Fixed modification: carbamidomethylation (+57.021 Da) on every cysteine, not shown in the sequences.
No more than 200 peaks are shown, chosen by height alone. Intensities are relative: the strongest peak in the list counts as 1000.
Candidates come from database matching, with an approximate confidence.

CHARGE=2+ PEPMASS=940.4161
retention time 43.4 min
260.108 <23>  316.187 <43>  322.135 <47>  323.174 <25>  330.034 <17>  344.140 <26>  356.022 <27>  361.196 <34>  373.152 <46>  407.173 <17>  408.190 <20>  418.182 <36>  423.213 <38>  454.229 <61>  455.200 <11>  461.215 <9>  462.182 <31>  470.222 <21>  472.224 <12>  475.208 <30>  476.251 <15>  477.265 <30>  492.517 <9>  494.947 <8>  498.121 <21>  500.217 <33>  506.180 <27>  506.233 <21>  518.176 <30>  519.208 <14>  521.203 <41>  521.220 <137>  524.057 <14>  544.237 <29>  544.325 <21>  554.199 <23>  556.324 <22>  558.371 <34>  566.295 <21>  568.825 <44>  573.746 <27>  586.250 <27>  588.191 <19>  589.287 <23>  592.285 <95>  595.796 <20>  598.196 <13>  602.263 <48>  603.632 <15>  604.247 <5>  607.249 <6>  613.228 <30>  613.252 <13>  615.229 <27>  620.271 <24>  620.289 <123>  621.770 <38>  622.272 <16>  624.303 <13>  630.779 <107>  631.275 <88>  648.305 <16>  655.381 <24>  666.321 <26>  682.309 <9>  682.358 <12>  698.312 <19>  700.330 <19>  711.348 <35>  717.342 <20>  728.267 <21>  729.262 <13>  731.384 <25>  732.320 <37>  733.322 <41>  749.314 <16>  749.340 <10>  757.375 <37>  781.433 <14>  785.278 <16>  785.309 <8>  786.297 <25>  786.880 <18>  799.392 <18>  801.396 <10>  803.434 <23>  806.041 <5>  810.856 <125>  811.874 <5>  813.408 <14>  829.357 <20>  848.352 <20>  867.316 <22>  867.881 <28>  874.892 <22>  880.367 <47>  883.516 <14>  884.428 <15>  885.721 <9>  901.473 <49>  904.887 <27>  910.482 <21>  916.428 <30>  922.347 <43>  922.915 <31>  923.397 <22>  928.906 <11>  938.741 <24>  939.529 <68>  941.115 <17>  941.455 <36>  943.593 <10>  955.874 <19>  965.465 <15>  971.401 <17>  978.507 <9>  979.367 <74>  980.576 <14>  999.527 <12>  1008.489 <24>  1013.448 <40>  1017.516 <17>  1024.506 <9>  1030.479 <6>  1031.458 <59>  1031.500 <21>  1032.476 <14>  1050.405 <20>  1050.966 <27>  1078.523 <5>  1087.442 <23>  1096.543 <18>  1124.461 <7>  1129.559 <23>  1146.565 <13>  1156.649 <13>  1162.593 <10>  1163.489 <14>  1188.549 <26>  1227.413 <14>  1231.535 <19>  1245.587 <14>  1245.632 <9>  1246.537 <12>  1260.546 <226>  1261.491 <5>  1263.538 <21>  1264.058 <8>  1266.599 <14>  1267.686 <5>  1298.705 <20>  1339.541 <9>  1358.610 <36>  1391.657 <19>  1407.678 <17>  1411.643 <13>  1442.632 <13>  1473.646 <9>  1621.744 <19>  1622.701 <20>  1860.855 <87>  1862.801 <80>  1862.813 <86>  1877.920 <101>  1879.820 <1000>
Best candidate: MQFNVPIAGHGDCYDR
Assignment confidence: 99%
Close rivals: none found
Formula: C80H118N24O25S2 | Calculated monoisotopic mass: 1878.8141 Da | Intensity explained: 41% | Cleavages seen: 12 of 15 | Protein's organism: Chlamydomonas reinhardtii
Marked peaks: 1879.820 precursor+ | 1260.546 y11+ | 521.220 b4+ | 810.856 y14++ | 620.289 b5+ | 630.779 y11++ | 631.275 y11++ isotope | 979.367 y8+ | 901.473 b8+ | 922.347 y7+ | 621.770 y11-H2O++ | 613.228 y4+ | 573.746 y10-NH3++ | 260.108 b2+ | 874.892 y15++ | 728.267 y5+ | 717.342 b6+ | 1050.405 y9+ | 407.173 b3+ | 622.272 y11-H2O++ isotope | 785.278 y6+ | 884.428 b8-NH3+ | 813.408 b7-NH3+ | 1163.489 y10+ | 1473.646 y13+ | 1078.523 b10-NH3+

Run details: Sampled organism(s): Chlamydomonas reinhardtii. The sample: material: purified mitochondria; extract: immunoprecipitation eluate. Proteins were digested with trypsin. Run on Q Exactive.